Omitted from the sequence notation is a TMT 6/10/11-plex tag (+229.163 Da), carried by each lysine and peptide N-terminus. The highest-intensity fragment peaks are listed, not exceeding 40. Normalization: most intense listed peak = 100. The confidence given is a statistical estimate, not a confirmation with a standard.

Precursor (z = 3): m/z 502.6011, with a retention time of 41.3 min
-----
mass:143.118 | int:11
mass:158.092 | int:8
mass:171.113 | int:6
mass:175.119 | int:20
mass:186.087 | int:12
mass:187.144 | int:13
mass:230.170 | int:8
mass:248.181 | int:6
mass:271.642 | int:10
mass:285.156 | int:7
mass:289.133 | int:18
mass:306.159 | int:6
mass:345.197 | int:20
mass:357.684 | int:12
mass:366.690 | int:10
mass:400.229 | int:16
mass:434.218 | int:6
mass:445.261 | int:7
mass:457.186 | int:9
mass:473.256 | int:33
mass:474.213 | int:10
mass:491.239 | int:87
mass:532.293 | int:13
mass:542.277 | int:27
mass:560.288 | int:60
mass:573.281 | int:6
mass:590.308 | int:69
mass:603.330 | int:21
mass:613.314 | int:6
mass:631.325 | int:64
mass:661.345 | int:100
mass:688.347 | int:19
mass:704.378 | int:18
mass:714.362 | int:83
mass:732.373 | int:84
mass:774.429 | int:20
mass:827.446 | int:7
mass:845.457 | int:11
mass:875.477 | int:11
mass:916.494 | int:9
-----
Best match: DQSATIAVGQMR
Est. probability: 0.99
Modifications: only the fixed ones; Elemental formula: C59[13C]4H109N18[15N]O21S; Monoisotopic mass: 1504.7871 Da; Precursor mass error: -3.7 ppm; Intensity explained: 90%; Bond coverage: 11 of 11; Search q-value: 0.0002; From protein: Nitrilase and fragile histidine triad fusion protein NitFhit (NitFhit, O76464); Organism: Drosophila melanogaster; Observed mass: 1504.781 Da
Identified fragments: y6 at 661.345; y4 at 491.239; b5 at 732.373; b5-H2O at 714.362; y5 at 590.308; b4 at 631.325; b3 at 560.288; b2 at 473.256; b3-H2O at 542.277; a4 at 603.330; y1 at 175.119; y7 at 774.429; b1 at 345.197; y2-NH3 at 289.133; a5 at 704.378; a3 at 532.293; int. GQ at 186.087; y8 at 875.477; b6 at 845.457; int. AV-CO at 143.118; y4-NH3 at 474.213; b7 at 916.494; whole tag at 230.170; y1-NH3 at 158.092; int. VGQ at 285.156; a2 at 445.261; b6-H2O at 827.446; y3 at 434.218; int. AV at 171.113; y2 at 306.159; b4-H2O at 613.314; y5-NH3 at 573.281

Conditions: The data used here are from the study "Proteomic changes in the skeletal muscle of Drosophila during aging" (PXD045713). The sample was taken from Drosophila melanogaster. Experimental condition: run type: fraction series; strain: w1118; material: thorax (skeletal muscle), male; mixed conditions: age 1 week and 8 weeks; fraction: 9. Digest: trypsin. The measurements used Orbitrap Fusion as the mass spectrometer and HCD for fragmentation.